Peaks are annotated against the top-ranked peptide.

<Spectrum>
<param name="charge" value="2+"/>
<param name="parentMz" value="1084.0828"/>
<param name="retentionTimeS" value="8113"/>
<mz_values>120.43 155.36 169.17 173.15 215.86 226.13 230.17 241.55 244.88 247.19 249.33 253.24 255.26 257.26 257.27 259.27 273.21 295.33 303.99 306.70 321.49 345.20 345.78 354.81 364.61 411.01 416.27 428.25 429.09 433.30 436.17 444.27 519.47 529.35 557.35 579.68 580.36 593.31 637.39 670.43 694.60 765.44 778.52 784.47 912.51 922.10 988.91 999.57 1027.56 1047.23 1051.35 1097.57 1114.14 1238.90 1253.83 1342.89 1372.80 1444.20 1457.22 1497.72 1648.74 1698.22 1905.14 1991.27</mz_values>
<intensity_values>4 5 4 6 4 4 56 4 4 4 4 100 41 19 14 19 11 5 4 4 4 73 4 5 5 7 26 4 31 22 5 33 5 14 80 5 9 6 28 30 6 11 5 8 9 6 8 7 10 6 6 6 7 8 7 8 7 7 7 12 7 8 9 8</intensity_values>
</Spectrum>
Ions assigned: 230.17: whole tag; 345.20: b1; 416.27: a2; 433.30: y2; 444.27: b2; 529.35: a3; 557.35: b3; 580.36: y3; 637.39: y4; 670.43: b4; 765.44: y5; 784.47: b5; 912.51: y6; 999.57: a7; 1027.56: b7; 1497.72: y11
Peptide matches:
1. [TMT6plex]-DVLLNNENNFQGFGK[TMT6plex], 0.99
PTMs: a TMT 6/10/11-plex tag on the N-terminus and a TMT 6/10/11-plex tag on K15; Molecular formula: C91[13C]8H153N23[15N]2O29; Calculated mass: 2166.1475 Da; Precursor mass error: +1.6 ppm; Explained intensity: 48%; Backbone bonds with an ion: 11 of 14; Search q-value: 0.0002; Taxon: Cyprinodon variegatus; Order not shown by the fragments: N6-E7, G14-K15

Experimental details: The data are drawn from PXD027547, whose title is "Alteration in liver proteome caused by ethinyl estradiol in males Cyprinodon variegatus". The sample was sourced from Cyprinodon variegatus. Proteolytic enzyme: trypsin. Mass spectrometer used: LTQ Orbitrap Elite.